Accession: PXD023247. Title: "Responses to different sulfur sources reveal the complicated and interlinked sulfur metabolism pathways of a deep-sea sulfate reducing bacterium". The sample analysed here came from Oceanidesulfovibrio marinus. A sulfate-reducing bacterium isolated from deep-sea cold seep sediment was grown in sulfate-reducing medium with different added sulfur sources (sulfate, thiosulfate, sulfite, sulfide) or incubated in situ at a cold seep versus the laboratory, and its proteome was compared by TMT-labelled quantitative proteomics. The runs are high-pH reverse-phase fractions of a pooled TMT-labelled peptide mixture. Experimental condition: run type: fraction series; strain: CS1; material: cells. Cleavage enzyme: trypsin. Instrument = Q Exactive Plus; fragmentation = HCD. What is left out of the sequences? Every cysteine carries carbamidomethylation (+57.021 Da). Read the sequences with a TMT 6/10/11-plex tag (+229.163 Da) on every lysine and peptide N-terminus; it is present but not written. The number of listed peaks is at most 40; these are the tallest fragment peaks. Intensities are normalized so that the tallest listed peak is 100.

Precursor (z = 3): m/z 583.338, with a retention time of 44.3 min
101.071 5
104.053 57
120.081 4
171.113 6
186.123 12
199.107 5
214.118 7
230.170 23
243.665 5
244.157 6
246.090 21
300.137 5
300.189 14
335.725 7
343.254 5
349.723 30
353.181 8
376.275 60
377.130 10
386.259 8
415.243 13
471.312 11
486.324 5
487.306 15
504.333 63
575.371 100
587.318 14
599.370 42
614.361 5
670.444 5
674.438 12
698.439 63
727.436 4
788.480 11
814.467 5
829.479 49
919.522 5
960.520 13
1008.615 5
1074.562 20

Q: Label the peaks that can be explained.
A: y1 +K at 376.275, y2 +Q at 504.333, y3 +A at 575.371, y4 +V at 674.438, y5 +N at 788.480, y6 +M at 919.522, b1 +L at 343.254, b2 +Q at 471.312, b3 +Q at 599.370, b4 +V at 698.439, b5 +M at 829.479, b6 +M at 960.520, b7 +N at 1074.562, y2-18 at 486.324, y2-17 at 487.306, y2-17^2 at 244.157, a4 at 670.444, int(VA) at 171.113, int(NV-28) at 186.123, int(NV) at 214.118, int(MN) at 246.090, int(MMN) at 377.130, imm. Q at 101.071, imm. M at 104.053, whole tag at 230.170

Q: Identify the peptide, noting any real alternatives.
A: LQQVMMNVAQK 0.99

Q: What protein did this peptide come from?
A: Electron transfer flavoprotein subunit beta (DQK91_00990, A0A6P1ZL71), residues 74 to 84.

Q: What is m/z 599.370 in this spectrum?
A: The peak at m/z 599.370 comes from b3, that is, the first 3 residues (LQQ), charge 1+.

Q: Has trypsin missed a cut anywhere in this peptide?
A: No missed cleavages.

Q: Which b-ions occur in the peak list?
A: b1, b2, b3, b4, b5, b6 and b7.